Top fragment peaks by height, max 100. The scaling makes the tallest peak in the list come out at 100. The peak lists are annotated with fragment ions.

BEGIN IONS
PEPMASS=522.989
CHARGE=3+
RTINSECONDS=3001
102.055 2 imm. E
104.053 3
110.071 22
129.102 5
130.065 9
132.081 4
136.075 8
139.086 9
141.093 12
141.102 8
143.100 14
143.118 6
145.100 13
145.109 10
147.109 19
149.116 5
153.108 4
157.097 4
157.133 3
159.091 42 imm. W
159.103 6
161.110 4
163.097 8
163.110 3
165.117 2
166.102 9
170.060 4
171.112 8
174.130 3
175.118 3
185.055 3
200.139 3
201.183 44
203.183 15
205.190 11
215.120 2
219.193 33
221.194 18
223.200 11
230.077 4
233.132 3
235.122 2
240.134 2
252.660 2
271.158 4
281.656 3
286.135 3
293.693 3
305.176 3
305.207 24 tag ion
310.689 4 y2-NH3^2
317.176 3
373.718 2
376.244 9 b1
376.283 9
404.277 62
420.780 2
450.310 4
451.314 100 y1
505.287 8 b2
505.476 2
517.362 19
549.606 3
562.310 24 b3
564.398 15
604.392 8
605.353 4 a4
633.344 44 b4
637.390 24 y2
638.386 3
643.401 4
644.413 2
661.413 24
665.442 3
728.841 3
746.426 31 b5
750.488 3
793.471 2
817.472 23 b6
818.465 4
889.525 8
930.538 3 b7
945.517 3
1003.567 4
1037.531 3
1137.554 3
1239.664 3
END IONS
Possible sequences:
#1 [iTRAQ8plex]-AEGALALWK[iTRAQ8plex], probable, 90%
Modifications: an iTRAQ 8-plex tag on the N-terminus and an iTRAQ 8-plex tag on K9
Calculated monoisotopic mass: 1565.9391 Da
Intensity explained: 37%
Bonds covered: 8 of 8
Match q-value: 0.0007
From protein: ADP,ATP carrier protein (PCOR1329_LOCUS45026, A0ABN9U438)
Position in protein: 85-93

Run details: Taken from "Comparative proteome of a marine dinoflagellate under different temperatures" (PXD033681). Species: Prorocentrum donghaiense. The sample: material: cells; medium: K medium in filtered seawater (30 psu); itraq mix: 19, 22, 25 and 28 °C, two biological replicates each. The protease here was trypsin. Fragmentation was carried out by HCD, with Q Exactive as the instrument.